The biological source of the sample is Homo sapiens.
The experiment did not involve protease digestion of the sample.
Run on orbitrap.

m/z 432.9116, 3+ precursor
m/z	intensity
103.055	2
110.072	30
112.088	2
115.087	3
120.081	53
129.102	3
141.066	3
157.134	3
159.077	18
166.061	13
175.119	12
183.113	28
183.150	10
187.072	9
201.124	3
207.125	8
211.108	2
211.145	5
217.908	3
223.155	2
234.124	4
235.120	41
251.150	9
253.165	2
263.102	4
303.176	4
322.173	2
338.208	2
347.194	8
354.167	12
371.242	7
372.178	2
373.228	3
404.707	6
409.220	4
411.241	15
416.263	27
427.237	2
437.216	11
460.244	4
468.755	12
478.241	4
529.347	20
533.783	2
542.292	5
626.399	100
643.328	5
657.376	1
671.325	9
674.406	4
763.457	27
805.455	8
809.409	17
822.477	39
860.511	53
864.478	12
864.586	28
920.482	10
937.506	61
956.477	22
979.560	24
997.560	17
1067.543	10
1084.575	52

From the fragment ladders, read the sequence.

The precursor m/z of 432.9116 at charge 3+ translates to a neutral mass of 1295.713 Da.

Reading the y ions from the C-terminus, with water plus a proton (19.018) as the start:
y1 175.119: +156.101 = R
y2 303.176: +128.057 = Q
y3 416.263: +113.087 = L/I
y4 529.347: +113.084 = L/I
y5 626.399: +97.052 = P
y6 763.457: +137.058 = H
y7 860.511: +97.054 = P
y8 997.560: +137.049 = H
From the end of the y ladder to the whole peptide (MH+): 299.16 = a gap (could be L/I + W, in either order)

b series from the N-terminal end, starting value H+ (1.007):
b(n) 187.072: +186.065 = a gap (could be W, or A + D, or E + G, in either order)
b(n) 437.216: +250.144 = a gap (could be H + L/I, in either order)
b(n) 671.325: +234.109 = a gap (could be A + Y, or F + S, or H + P, in either order)

Given the precursor mass, the b ion at 187.072 and the y ion at 997.560 break bonds that are 113.10 apart: L/I

These steps get as far as [186.065 Da]LHPHPLLQR, leaving the gaps open. L = Leu or Ile.

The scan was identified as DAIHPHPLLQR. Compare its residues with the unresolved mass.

The gap of 186.065 is DA, calculated 186.064.
Whole peptide: calculated 1295.710 Da, measured 1295.713.

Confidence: 99%
Peak identities: 110.072 Imm-H | 112.088 Imm-R-NH3 | 159.077 a2 | 175.119 y1 | 187.072 b2 | 303.176 y2 | 372.178 int. HPH | 409.220 a4 | 416.263 y3 | 427.237 parent-NH3^3 | 437.216 b4 | 529.347 y4 | 626.399 y5 | 643.328 a6 | 671.325 b6 | 763.457 y6 | 860.511 y7 | 997.560 y8